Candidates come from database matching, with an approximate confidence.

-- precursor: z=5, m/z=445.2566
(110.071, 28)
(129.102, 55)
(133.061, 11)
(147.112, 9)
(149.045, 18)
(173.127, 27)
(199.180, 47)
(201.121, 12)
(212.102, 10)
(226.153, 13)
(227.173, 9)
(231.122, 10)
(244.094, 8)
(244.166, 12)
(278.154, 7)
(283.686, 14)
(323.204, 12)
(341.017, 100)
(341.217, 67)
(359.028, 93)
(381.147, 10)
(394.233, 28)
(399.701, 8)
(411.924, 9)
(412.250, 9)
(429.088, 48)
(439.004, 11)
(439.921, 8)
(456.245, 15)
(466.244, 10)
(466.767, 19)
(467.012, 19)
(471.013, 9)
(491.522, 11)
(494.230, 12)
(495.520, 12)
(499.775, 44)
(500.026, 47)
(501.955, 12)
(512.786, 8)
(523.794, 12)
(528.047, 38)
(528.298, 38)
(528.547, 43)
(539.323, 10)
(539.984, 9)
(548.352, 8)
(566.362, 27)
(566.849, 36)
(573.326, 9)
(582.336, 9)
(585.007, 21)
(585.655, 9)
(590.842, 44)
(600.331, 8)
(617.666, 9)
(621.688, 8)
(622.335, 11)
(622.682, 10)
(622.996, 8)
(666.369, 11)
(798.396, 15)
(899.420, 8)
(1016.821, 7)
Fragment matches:
147.112 y1
244.166 y2
341.217 y3
566.362 y5
283.686 y5(2+)
590.842 y10(2+)
394.233 y10(3+)
439.921 y11(3+)
539.323 y14(3+)
585.007 y15(3+)
227.173 b2
129.102 y1-H2O
226.153 y2-H2O
582.336 y10-NH3(2+)
512.786 b9-H2O(2+)
199.180 a2
110.071 Imm-H
Call: LLDQHLGKHPNFQKPKPPK
Conf.: very high
PTMs: none | Chemical formula: C103H164N30O25 | Precursor mass error: -0.8 ppm | Explained intensity: 31% | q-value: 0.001

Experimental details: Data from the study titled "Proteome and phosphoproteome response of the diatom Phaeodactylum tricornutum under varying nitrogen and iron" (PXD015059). Sample details: organism: Phaeodactylum tricornutum; material: cells. The protease here was trypsin. The instrument in this experiment was LTQ Orbitrap Velos.